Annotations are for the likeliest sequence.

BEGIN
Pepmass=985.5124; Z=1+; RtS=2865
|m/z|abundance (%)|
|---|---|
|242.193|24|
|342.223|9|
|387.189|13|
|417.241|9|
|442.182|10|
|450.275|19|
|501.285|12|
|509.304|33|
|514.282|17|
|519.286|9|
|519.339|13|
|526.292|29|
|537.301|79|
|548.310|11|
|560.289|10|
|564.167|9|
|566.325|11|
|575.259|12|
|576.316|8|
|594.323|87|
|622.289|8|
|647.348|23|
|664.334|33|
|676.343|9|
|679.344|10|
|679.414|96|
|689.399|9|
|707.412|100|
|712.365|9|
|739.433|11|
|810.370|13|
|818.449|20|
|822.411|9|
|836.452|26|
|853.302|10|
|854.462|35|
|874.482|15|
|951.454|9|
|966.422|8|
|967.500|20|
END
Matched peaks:
mz,ion
387.189,internal SGIE
450.275,b4
509.304,a5
519.286,b5-H2O
537.301,b5
566.325,a6
576.316,b6-H2O
594.323,b6
664.334,y6
679.414,a7
689.399,b7-H2O
707.412,b7
818.449,b8-H2O
836.452,b8
874.482,y8
967.500,parent-H2O
Possible sequences: {"[-17.0265]-QPLKSGIEM": 0.99}
Molecular formula: C43H72N10O14S
Precursor error: +10.3 ppm
Explained intensity: 65%
Cleavages seen: 7 of 8
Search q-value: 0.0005
Source protein: Peroxisome biogenesis factor 2 (PEX2, P28328)
Taxon: Homo sapiens

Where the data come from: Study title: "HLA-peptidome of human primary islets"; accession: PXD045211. Sample source (organism): Homo sapiens. Sample conditions: material: pancreatic islets; clinical group: non-diabetic donor; treatment: none (untreated); extract: HLA class I-bound peptides (W6/32 immunoprecipitation). A protease was not used on the sample before the peptides were measured. Spectrometer: timsTOF SCP.